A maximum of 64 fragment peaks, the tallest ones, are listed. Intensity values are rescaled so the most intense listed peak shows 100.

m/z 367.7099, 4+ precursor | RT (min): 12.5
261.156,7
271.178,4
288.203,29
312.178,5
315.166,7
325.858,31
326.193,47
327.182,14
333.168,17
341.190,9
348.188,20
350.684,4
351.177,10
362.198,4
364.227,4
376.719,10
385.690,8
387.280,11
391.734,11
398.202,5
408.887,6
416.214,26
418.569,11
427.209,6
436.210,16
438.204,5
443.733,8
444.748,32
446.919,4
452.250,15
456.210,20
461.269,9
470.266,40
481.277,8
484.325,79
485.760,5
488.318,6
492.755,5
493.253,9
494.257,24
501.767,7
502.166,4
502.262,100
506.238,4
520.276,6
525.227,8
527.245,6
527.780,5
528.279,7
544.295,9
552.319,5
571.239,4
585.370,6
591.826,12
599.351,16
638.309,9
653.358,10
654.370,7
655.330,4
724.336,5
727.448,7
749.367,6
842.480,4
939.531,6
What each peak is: y(2) +LR at 288.203 | y(4) +PV at 484.325 | y(5) +D at 599.351 | y(6) +K at 727.448 | y(6)²⁺ at 364.227 | y(7) +D at 842.480 | y(8) +P at 939.531 | y(8)²⁺ at 470.266 | y(9)²⁺ +D at 527.780 | y(10)²⁺ +K at 591.826 | y(11)³⁺ +A at 418.569 | y(12)³⁺ +T at 452.250 | b(9)²⁺ at 492.755 | y(2)-NH3 at 271.178 | int AKD at 315.166 | int TAKD at 416.214 | int KDPD at 456.210 | y(9)²⁺ M+1 at 528.279
Candidate: ITAKDPDKDPVLR
Confidence: 99%
Lower-ranked matches: -
Mods: none
Formula: C64H110N18O21
Calculated monoisotopic mass: 1466.8093 Da
Share of listed intensity explained: 35%
Source protein: Small ribosomal subunit protein uS4B (rpsD2, Q1CXF1)
Likely co-fragmented peptide: MGHAGAIISGGK (3+, m/z 366.86): y(3) at 261.156 | y(4) at 348.188 | y(5) at 461.269 | b(6) at 525.227 | b(7) at 638.309

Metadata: The sample under study is from Myxococcus xanthus DK 1622. Digestion of the proteins employed trypsin. MS/MS on Orbitrap Exploris 480, fragmentation by HCD.